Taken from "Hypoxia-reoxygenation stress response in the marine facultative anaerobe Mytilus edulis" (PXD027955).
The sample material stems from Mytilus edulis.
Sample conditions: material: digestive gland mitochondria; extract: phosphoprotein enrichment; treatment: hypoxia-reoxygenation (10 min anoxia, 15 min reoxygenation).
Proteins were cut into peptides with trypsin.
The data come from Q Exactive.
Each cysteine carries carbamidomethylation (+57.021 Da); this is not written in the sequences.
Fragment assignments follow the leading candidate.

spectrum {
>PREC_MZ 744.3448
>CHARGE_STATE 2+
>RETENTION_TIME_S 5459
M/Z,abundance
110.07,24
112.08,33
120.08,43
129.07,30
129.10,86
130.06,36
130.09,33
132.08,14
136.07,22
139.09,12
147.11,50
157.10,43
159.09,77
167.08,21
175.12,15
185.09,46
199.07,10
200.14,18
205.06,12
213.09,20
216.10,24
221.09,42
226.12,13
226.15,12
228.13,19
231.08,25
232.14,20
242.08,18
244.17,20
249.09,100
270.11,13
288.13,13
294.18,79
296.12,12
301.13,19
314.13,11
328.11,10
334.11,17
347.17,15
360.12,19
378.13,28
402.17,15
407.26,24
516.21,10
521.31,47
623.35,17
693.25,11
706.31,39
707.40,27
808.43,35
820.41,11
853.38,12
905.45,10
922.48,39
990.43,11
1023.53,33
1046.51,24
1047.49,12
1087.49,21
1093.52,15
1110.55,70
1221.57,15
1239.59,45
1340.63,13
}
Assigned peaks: 147.11 is y1+ | 294.18 is y2+ | 407.26 is y3+ | 521.31 is y4+ | 808.43 is y6+ | 922.48 is y7+ | 1023.53 is y8+ | 1110.55 is y9+ | 1239.59 is y10+ | 1340.63 is y11+ | 249.09 is b2+ | 378.13 is b3+ | 129.10 is y1-H2O+ | 130.09 is y1-NH3+ | 905.45 is y7-NH3+ | 1093.52 is y9-NH3+ | 185.09 is b2-CH4SO+ | 231.08 is b2-H2O+ | 314.13 is b3-CH4SO+ | 360.12 is b3-H2O+ | 221.09 is a2+ | 200.14 is int(NI-CO) | 216.10 is int(TN) | 228.13 is int(NI) | 288.13 is int(TW) | 301.13 is int(WN) | 402.17 is int(NTW) | 516.21 is int(NTWN) | 120.08 is imm(F) | 159.09 is imm(W)
Candidates, best first:
1) M[+15.9949]TESTNTWNIFK (prob. 99%)
Molecular formula: C65H98N16O22S | Precursor mass error: -0.8 ppm | Matched intensity: 63% | Protein match: Uncharacterized protein (MEDL_51380, A0A8S3UDI1) | Measured neutral mass: 1486.675 Da